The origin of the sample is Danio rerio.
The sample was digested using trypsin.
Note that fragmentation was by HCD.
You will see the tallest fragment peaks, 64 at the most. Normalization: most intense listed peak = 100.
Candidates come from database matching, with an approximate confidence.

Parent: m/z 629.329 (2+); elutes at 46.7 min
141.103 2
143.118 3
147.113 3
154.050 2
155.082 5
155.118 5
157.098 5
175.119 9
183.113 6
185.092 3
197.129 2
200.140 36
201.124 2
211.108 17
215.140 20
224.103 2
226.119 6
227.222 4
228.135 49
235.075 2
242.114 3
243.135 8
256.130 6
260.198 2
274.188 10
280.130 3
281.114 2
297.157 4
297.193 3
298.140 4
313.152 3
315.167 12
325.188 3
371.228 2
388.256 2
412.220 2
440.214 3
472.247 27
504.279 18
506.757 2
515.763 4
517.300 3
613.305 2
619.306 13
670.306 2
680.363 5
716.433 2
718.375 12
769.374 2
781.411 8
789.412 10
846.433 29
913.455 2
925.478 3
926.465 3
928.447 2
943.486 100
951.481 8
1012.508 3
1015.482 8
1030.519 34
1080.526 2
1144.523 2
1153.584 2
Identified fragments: internal PG at 155.08, internal SP-CO at 157.10, y1 at 175.12, internal LS-H2O at 183.11, internal SP at 185.09, a2 at 200.14, internal LS at 201.12, b2-NH3 at 211.11, internal SPG-H2O at 224.10, internal PGA at 226.12, b2 at 228.14, internal SPG at 242.11, y2 at 274.19, b3-H2O at 297.16, b3-NH3 at 298.14, internal SPGA at 313.15, b3 at 315.17, internal PGAV at 325.19, b4 at 412.22, internal PGAVD at 440.21, y9++ at 472.25, y4 at 504.28, y10-H2O++ at 506.76, y10++ at 515.76, y5 at 619.31, y6 at 718.38, y7 at 789.41, y8 at 846.43, y9-H2O at 925.48, y9-NH3 at 926.47, y9 at 943.49, y10-H2O at 1012.51, y10 at 1030.52
Suggested sequence: NLSPGAVDTEVR
Assignment confidence: very high
Chemical formula: C52H88N16O20
Theoretical neutral mass: 1256.6361 Da
Explained intensity: 79%
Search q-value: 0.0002
Source protein: Coatomer subunit alpha (copa, Q6DRK5)
Location: 171-182
Species: Danio rerio
Measured neutral mass: 1256.643 Da